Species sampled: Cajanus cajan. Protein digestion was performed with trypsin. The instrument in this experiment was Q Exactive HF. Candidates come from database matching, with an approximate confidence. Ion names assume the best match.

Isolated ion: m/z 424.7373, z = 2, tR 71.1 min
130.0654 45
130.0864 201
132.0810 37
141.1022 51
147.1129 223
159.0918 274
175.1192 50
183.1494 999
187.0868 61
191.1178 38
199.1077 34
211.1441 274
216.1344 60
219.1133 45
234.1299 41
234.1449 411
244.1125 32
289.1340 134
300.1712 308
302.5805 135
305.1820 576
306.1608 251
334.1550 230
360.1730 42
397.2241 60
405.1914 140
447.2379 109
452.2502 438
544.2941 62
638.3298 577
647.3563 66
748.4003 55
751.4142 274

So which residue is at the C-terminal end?
That is lysine (K).

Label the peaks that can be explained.
  147.1129 y1+ +K
  234.1449 y2+ +S
  305.1820 y3+ +A
  452.2502 y4+ +F
  638.3298 y5+ +W
  751.4142 y6+ +L
  211.1441 b2+ +PL
  397.2241 b3+ +W
  544.2941 b4+ +F
  130.0864 y1-NH3+
  216.1344 y2-H2O+
  183.1494 a2+
  191.1178 FA-CO internal
  219.1133 FA internal
  300.1712 LW internal
  306.1608 WF-CO internal
  334.1550 WF internal
  405.1914 WFA internal
  447.2379 LWF internal
  159.0918 imm W

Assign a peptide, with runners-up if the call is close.
PLWFASK (confidence 99%)

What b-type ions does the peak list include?
b2, b3 and b4.

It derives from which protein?
Chlorophyll a-b binding protein, chloroplastic (KK1_030194, A0A151RZX1), residues 54 to 60.

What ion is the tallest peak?
m/z 183.1494 is assigned as a2+, that is, the first 2 residues (PL), charge 1+, minus CO.

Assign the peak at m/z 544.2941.
Ion b4+ is the peak at m/z 544.2941: the first 4 residues (PLWF), charge 1+.